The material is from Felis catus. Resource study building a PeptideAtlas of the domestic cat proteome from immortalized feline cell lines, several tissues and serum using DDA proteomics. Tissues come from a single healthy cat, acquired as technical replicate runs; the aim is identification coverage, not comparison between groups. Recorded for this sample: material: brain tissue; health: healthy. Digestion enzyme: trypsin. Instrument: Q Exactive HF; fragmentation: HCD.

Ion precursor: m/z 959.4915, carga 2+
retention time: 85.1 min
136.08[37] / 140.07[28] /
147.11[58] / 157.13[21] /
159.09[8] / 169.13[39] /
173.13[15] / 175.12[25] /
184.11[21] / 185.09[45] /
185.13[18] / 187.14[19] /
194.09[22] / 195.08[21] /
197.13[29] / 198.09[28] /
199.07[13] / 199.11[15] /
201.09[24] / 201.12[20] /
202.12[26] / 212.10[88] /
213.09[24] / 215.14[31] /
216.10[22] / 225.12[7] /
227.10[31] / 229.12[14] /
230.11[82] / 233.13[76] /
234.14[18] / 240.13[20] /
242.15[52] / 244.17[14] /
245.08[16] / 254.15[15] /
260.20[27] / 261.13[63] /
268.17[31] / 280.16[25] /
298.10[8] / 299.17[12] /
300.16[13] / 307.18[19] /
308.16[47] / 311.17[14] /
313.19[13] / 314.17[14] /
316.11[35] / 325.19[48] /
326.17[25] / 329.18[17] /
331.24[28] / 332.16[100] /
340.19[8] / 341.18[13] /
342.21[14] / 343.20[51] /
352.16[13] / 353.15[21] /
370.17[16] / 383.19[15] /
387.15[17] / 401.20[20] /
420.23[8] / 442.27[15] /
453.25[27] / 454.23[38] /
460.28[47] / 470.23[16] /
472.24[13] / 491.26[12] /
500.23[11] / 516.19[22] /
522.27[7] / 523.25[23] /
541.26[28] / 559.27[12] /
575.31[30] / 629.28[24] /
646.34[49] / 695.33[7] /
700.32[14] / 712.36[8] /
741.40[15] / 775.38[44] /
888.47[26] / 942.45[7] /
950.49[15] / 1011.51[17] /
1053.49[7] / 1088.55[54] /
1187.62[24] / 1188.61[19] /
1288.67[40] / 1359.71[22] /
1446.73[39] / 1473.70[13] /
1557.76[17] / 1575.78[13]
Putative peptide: QTLQSATVEAIEADEAIK at M+1
Probability correct: 55%
Other possibilities: QTLQ[+0.9840]SATVEAIEADEAIK [35%]
Protein's organism: Felis catus
Peak labels, taking the likeliest candidate: y1 at 147.11 | a2 at 202.12 | b2-H2O at 212.10 | b2-NH3 at 213.09 | b2 at 230.11 | y2 at 260.20 | int EAD-H2O at 298.10 | int VEA at 300.16 | int LQS-H2O at 311.17 | int EAI at 314.17 | int EAD at 316.11 | b3-H2O at 325.19 | b3-NH3 at 326.17 | int LQS at 329.18 | y3 at 331.24 | b3 at 343.20 | int ADEA at 387.15 | int ATVE at 401.20 | y4-H2O at 442.27 | b4-H2O at 453.25 | b4-NH3 at 454.23 | y4 at 460.28 | b5-NH3 at 541.26 | y5 at 575.31 | y6 at 646.34 | b7-H2O at 712.36 | y7 at 775.38 | y8 at 888.47 | precursor-NH3++ at 950.49 | b10-H2O at 1011.51 | y10 at 1088.55 | y11 at 1187.62 | y12 at 1288.67 | y13 at 1359.71 | y14 at 1446.73 | y15-NH3 at 1557.76